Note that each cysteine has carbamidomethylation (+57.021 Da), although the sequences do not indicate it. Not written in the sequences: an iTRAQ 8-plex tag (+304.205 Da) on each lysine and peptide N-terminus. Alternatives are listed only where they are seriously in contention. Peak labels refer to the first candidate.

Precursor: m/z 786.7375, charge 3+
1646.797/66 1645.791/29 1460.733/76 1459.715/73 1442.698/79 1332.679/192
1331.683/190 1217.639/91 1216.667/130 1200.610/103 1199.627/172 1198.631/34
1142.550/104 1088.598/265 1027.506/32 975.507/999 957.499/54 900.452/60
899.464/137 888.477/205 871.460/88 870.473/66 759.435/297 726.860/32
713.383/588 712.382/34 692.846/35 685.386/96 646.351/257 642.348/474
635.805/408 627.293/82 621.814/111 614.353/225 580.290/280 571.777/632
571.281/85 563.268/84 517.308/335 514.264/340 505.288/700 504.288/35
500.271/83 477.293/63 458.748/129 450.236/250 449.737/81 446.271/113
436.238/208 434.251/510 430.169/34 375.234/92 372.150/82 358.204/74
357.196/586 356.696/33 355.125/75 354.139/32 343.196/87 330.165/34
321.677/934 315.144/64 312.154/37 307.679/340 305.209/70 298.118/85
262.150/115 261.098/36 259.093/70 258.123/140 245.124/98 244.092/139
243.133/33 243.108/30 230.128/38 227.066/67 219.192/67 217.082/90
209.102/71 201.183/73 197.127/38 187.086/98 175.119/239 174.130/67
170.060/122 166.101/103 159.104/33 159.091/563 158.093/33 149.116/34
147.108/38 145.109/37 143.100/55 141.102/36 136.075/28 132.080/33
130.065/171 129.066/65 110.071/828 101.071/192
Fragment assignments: y(13) (1645.79) | b(1) (434.25) | b(3) (642.35) | b(3)²⁺ (321.68) | b(4) (713.38) | b(4)²⁺ (357.20) | b(6) (871.46) | b(9) (1199.63) | y(8)-H2O²⁺ (571.28) | a(3) (614.35) | a(4) (685.39) | internal-ASAL (343.20) | immonium H (110.07) | whole tag (305.21)
Peptide: EHAASALTNSSASCESK (35%)
Neutral mass: 2357.191 Da

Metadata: Digested with trypsin. For these measurements the instrument was Q Exactive.